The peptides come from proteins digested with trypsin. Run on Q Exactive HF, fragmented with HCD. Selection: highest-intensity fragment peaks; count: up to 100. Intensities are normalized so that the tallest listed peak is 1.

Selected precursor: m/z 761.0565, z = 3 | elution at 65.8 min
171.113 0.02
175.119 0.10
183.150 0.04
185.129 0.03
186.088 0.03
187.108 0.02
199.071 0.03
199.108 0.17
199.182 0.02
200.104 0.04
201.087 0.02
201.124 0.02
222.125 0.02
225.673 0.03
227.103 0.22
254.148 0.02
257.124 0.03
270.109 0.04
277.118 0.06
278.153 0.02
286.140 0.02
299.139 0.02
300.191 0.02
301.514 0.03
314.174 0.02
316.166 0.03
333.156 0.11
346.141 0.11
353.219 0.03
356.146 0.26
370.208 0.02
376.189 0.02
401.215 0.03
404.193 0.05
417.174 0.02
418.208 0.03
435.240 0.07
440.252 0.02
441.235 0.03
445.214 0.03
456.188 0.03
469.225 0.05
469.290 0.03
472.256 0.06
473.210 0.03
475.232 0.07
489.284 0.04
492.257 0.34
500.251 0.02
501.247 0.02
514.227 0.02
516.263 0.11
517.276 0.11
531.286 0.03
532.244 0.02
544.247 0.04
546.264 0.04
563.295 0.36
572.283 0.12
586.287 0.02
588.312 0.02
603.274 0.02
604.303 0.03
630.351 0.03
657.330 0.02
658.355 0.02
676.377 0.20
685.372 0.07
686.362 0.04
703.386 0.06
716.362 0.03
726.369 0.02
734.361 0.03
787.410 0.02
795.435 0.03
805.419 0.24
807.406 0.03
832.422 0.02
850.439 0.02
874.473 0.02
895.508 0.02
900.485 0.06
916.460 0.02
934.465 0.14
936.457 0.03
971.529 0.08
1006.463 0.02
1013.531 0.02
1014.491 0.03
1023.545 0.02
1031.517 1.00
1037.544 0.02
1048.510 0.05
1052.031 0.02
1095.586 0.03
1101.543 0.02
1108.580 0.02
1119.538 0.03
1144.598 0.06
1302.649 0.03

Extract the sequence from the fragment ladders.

Converting the precursor at m/z 761.0565 (3+) to neutral mass gives 2280.148 Da.

Take water plus a proton (19.018) as the start and read the y series from the C-terminus:
y1 175.119: +156.101 = R
y3 435.240: +260.121 = perhaps L/I + M(+15.99), or P + Y (order unknown)
y4 492.257: +57.017 = G
y5 563.295: +71.038 = A
y6 676.377: +113.082 = L/I
y7 805.419: +129.042 = E
y8 934.465: +129.046 = E
y9 1031.517: +97.052 = P
y10 1144.598: +113.081 = L/I
From the last y ion to the whole peptide (MH+): 1136.56 = a gap, not read here

In the b series, reading runs from the N-terminus and begins at a proton (1.007):
b 333.156: +332.149 = a gap, not read here
b 404.193: +71.037 = A
b 517.276: +113.083 = L/I
b 604.303: +87.027 = S
b 703.386: +99.083 = V
b 850.439: +147.053 = F

Between the cleavages of b 850.439 and y 1144.598, by the precursor mass: 287.13 = perhaps M + R, or T + W (order unknown)

Sequence with mass gaps: [gap 332.149]ALSVF[gap 287.13]LPEELAG[gap 260.121]R. L = Leu or Ile.

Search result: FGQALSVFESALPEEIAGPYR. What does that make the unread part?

332.149 Da is FGQ, whose residues add up to 332.148.
287.13 Da is ESA, whose residues add up to 287.112.
260.121 Da is PY, whose residues add up to 260.116.
Its calculated mass is 2280.143 Da, and the precursor gives 2280.148.

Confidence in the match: secure
Annotation:
| m/z | ion |
|---|---|
| 175.12 | y1 |
| 185.13 | internal-AL |
| 186.09 | internal-GQ |
| 187.11 | internal-SV |
| 199.11 | internal-PE-CO |
| 200.10 | internal-QA |
| 201.12 | internal-LS |
| 227.10 | internal-PE |
| 257.12 | internal-GQA |
| 277.12 | internal-FE |
| 300.19 | internal-LSV |
| 314.17 | internal-EIA |
| 333.16 | b3 |
| 356.15 | internal-PEE |
| 370.21 | internal-GQAL |
| 376.19 | internal-VFE |
| 404.19 | b4 |
| 418.21 | y3-NH3 |
| 435.24 | y3 |
| 475.23 | y4-NH3 |
| 489.28 | a5 |
| 492.26 | y4 |
| 500.25 | b5-NH3 |
| 516.26 | y9++ |
| 517.28 | b5 |
| 546.26 | y5-NH3 |
| 563.30 | y5 |
| 604.30 | b6 |
| 676.38 | y6 |
| 685.37 | b7-H2O |
| 703.39 | b7 |
| 716.36 | y13++ |
| 787.41 | y7-H2O |
| 805.42 | y7 |
| 850.44 | b8 |
| 916.46 | y8-H2O |
| 934.47 | y8 |
| 1014.49 | y9-NH3 |
| 1031.52 | y9 |
| 1048.51 | b10-H2O |
| 1119.54 | b11-H2O |
| 1144.60 | y10 |